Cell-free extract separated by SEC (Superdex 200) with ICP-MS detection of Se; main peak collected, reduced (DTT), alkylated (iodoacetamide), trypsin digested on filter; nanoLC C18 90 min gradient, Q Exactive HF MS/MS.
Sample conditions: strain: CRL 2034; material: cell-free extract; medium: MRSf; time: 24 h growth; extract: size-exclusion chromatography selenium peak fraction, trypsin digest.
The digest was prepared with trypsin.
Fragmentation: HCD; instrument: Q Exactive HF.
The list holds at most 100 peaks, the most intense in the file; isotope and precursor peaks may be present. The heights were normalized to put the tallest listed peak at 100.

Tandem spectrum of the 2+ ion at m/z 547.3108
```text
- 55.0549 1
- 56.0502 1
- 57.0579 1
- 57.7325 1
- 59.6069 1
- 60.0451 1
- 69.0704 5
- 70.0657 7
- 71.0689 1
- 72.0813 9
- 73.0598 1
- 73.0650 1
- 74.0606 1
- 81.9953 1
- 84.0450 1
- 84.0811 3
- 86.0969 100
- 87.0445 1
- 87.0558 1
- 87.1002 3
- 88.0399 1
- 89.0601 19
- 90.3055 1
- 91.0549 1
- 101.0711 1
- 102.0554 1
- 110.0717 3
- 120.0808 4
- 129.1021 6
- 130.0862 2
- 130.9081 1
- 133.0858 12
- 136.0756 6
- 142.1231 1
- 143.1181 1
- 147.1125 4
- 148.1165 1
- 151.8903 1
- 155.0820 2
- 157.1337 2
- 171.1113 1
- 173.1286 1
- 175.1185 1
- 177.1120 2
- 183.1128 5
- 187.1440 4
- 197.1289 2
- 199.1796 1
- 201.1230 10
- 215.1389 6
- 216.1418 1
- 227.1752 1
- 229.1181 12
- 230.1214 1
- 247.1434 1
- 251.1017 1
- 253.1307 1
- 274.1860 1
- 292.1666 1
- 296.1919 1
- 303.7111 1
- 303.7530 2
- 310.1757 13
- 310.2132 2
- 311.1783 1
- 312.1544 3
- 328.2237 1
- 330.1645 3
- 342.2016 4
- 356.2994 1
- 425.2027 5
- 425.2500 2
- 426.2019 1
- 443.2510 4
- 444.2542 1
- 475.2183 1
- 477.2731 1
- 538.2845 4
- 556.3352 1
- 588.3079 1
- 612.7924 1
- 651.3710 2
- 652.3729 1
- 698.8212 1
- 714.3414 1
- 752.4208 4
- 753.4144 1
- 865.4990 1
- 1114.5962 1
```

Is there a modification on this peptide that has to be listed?
None.

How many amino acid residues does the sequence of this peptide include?
The peptide is 9 residues long.

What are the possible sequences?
{"IDITLIDYK": 0.99}

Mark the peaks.
74.0606 [imm(T)], 84.0811 [imm(K-17)], 86.0969 [imm(L/I)], 87.1002 [imm(L/I) isotope], 88.0399 [imm(D)], 129.1021 [y1-18], 130.0862 [y1-17], 136.0756 [imm(Y)], 147.1125 [y1], 148.1165 [y1 isotope], 187.1440 [IT-28 internal], 197.1289 [IT-18 internal], 199.1796 [LI-28 internal], 201.1230 [a2], 215.1389 [IT internal], 216.1418 [IT internal isotope], 227.1752 [LI internal], 229.1181 [b2], 230.1214 [b2 isotope], 292.1666 [y2-18], 310.1757 [y2], 310.2132 [ITL-18 internal], 311.1783 [y2 isotope], 312.1544 [DIT-18 internal], 328.2237 [ITL internal], 330.1645 [DIT internal], 342.2016 [b3], 425.2027 [y3], 426.2019 [y3 isotope], 443.2510 [b4], 444.2542 [b4 isotope], 538.2845 [y4], 556.3352 [b5], 651.3710 [y5], 652.3729 [y5 isotope], 752.4208 [y6], 865.4990 [y7]